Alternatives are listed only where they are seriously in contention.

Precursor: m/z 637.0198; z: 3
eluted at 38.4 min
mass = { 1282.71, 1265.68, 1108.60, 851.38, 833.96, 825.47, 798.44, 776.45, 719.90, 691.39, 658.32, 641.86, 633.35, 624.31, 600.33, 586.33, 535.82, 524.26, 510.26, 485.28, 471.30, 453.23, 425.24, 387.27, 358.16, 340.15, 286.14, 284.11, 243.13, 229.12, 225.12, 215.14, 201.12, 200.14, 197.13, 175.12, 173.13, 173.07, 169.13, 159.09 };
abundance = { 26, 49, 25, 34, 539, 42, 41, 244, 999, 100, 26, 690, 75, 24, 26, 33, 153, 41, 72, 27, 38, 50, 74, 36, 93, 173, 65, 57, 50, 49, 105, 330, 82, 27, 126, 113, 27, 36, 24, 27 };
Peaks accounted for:
ion	m/z
int VP-CO	169.13
y1	175.12
int VP	197.13
int ID-CO	201.12
a2	215.14
b2-H2O	225.12
int ID	229.12
b2	243.13
int DIG	286.14
b3-H2O	340.15
b3	358.16
y3	387.27
b4-H2O	453.23
y8^2	471.30
b5-H2O	510.26
y9^2	535.82
y11-NH3^2	633.35
y11^2	641.86
y12^2	691.39
y13^2	719.90
y14^2	776.45
y15^2	833.96
y11-NH3	1265.68
y11	1282.71
Candidate: EIDIGVPDEVGRLEVLR
ID confidence: very high, 99%
Formula: C83H141N23O28; Mass error: +3.1 ppm; Cleavages seen: 9 of 16; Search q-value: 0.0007; Stretches of unproven order: E1-I2, P7-D8, V10-E14, V15-L16

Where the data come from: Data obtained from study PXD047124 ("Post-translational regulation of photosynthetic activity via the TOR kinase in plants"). The sample under study is from Nicotiana benthamiana. Conditions of this sample: material: leaf; treatment: AZD-8055 (TOR inhibitor); dose: 10 µM. Digestion enzyme: trypsin. The fragmentation method was HCD, and the measurements were made on Q Exactive.